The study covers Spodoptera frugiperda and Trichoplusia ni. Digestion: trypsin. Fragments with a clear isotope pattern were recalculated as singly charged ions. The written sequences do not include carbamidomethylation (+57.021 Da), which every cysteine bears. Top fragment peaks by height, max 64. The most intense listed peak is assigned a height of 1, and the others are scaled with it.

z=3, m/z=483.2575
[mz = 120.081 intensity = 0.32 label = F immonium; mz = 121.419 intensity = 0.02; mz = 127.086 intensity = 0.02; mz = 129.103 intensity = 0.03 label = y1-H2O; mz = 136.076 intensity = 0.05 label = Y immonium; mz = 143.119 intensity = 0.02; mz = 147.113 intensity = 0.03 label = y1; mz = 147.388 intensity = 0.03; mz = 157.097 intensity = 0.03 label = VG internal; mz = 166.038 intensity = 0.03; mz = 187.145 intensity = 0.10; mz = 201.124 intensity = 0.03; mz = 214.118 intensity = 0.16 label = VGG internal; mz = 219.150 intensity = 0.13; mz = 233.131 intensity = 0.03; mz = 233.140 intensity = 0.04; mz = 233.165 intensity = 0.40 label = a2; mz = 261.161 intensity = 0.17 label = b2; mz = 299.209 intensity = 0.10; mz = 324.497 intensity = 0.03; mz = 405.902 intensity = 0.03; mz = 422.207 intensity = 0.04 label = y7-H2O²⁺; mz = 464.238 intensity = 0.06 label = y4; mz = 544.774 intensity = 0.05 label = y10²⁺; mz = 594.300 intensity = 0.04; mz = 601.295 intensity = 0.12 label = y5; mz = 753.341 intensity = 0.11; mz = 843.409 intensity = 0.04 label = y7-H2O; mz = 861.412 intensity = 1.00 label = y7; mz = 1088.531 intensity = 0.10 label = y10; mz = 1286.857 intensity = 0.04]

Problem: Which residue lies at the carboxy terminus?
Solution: K (lysine).

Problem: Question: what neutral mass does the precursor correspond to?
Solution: The value is 1446.751 Da, the product of (m/z − 1.00728) and 3.

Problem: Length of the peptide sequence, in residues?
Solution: It has 13 residues.

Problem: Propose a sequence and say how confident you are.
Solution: LFVGGLPYHTTDK, 99%

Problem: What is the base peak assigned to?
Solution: m/z 861.412 represents y7, namely the last 7 residues (PYHTTDK), charge 1+.

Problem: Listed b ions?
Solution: b2.

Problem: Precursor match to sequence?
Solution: Compared with the calculated m/z (483.2575), the error amounts to 0.0 ppm.